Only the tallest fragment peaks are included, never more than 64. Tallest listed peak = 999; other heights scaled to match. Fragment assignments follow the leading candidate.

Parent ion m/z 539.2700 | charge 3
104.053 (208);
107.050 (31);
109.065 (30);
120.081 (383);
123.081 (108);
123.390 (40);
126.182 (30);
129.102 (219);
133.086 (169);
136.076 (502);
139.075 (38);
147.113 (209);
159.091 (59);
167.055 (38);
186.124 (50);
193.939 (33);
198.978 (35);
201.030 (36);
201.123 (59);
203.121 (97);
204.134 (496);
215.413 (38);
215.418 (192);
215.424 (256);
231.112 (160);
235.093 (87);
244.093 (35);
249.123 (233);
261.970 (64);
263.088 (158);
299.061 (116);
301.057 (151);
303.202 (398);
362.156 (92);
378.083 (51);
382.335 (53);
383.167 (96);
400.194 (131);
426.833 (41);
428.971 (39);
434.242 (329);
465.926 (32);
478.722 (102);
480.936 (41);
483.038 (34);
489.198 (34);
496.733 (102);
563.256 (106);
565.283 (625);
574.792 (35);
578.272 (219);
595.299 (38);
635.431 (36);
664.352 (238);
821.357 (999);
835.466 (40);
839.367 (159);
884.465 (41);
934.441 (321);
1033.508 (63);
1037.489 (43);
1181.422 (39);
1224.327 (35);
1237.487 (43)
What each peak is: b6-H2O at 821.36; y5 at 565.28; imm(Y) at 136.08; y2 at 204.13; y3 at 303.20; imm(F) at 120.08; y4 at 434.24; b7-H2O at 934.44; y6 at 664.35; a2 at 249.12; b4-H2O at 578.27; y1-H2O at 129.10; y1 at 147.11; imm(M) at 104.05; b6 at 839.37; int(MM) at 263.09; int(RQD) at 400.19; int(YRQD) at 563.26; int(VMM) at 362.16; int(MM-CO) at 235.09; b8-H2O at 1033.51; y2-H2O at 186.12; int(FYRQ) at 595.30; int(QD) at 244.09
First choice: EFYRQDLVMMVGK (0.99)
Modifications: none | Calculated mass: 1614.7898 Da | Share of listed intensity explained: 70% | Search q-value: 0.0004 | Source protein: Slr1102 protein (slr1102, P72746) | Position in protein: 700-712 | Taxon: Synechocystis sp. | Neutral mass: 1614.788 Da

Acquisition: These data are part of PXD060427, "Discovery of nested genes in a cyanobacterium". Organism of origin: Synechocystis sp. PCC 6803. Experimental condition: strain: PCC 6803 wild type; material: cells; genotype: wild type carrying rhamnose-inducible FLAG-tagged protein plasmid; medium: CD medium, high-density cultivation; time: 24 h after rhamnose induction; extract: anti-FLAG co-immunoprecipitation eluate. Enzyme used for proteolysis: trypsin. The instrument was Q Exactive HF. Processing: isotope clusters collapsed and converted to charge 1; other peaks left as measured.